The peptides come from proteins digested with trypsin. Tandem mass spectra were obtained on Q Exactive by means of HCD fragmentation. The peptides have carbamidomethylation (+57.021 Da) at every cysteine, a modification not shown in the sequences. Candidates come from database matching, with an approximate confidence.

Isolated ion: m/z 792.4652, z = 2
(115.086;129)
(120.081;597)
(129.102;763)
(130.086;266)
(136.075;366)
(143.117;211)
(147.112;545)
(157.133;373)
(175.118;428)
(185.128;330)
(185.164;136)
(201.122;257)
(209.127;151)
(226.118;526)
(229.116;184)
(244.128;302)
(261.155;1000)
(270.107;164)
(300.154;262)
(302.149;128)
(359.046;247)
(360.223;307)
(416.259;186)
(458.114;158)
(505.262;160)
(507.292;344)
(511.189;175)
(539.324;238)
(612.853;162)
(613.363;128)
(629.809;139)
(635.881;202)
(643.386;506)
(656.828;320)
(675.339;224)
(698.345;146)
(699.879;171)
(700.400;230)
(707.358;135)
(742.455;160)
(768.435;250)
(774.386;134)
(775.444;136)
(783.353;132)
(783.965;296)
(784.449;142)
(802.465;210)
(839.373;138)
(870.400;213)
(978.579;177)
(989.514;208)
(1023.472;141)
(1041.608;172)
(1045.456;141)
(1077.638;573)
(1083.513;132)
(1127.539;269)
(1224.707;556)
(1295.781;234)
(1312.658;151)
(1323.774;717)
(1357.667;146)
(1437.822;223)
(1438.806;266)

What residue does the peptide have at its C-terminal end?
K, that is, lysine.

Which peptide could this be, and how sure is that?
ALEQGLRPIVFVNK (confidence 0.99)

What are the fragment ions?
immonium F = 120.081, y1-H2O = 129.102, y1-NH3 = 130.086, y1 = 147.112, a2 = 157.133, b2 = 185.128, y2-NH3 = 244.128, y2 = 261.155, y3 = 360.223, y4 = 507.292, b10++ = 539.324, b11++ = 612.853, y11++ = 635.881, y12++ = 700.400, b7 = 768.435, b9 = 978.579, b10 = 1077.638, b11 = 1224.707, a12 = 1295.781, b12 = 1323.774, b13 = 1437.822

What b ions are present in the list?
b2, b7, b9, b10, b11, b12 and b13.

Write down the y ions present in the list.
y1, y2, y3, y4, y11 and y12.